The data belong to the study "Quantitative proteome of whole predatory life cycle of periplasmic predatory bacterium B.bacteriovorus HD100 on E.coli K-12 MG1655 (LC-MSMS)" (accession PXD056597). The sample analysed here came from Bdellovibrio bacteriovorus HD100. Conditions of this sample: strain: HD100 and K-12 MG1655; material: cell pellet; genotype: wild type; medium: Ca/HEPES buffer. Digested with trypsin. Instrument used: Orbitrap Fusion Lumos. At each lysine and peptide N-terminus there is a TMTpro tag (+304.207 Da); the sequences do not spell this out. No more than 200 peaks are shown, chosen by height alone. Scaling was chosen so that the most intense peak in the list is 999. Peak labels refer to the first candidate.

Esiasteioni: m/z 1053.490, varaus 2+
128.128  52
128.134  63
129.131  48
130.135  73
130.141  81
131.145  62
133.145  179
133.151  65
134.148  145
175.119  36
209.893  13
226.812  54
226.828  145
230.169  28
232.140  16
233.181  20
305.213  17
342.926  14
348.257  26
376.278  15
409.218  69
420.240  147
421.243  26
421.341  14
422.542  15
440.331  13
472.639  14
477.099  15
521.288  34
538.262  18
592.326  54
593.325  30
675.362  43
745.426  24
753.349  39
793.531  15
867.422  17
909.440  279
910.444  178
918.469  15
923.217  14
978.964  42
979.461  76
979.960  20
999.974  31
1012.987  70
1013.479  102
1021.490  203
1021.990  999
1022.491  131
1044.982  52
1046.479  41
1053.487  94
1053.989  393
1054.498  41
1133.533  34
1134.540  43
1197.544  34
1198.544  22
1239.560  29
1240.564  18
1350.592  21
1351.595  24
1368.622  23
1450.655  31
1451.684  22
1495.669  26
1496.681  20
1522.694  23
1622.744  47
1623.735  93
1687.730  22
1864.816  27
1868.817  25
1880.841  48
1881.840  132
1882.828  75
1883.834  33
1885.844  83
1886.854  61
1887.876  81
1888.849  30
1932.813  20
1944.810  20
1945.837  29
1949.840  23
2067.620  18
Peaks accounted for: 175.119 y1 | 409.218 y3 | 538.262 y4 | 753.349 y6 | 909.440 y8 | 1239.560 y11 | 420.240 b1 | 521.288 b2 | 592.326 b3 | 867.422 b5 | 1197.544 b8 | 1350.592 y12-NH3 | 1450.655 y13-CH4SO | 1622.744 y15-CH4SO | 675.362 b4-CH4SO | 1133.533 b8-CH4SO | 1021.490 p-CH4SO++ | 1044.982 p-NH3++ | 1053.487 p++ | 305.213 whole tag | 128.128 tag reporter | 128.134 tag reporter | 129.131 tag reporter | 130.135 tag reporter | 130.141 tag reporter | 131.145 tag reporter | 133.145 tag reporter | 133.151 tag reporter | 134.148 tag reporter | 421.243 b1 iso1 | 593.325 b3 iso1 | 910.444 y8 iso1 | 1134.540 b8-CH4SO iso1 | 1198.544 b8 iso1 | 1240.564 y11 iso1 | 1351.595 y12-NH3 iso1
Candidate: DTAM[+15.9949]QNTDGVTNEAYR 0.99
Explained intensity: 42%; Bond coverage: 9 of 15; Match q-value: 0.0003; Species: Bdellovibrio bacteriovorus; Precursor neutral mass: 2104.965 Da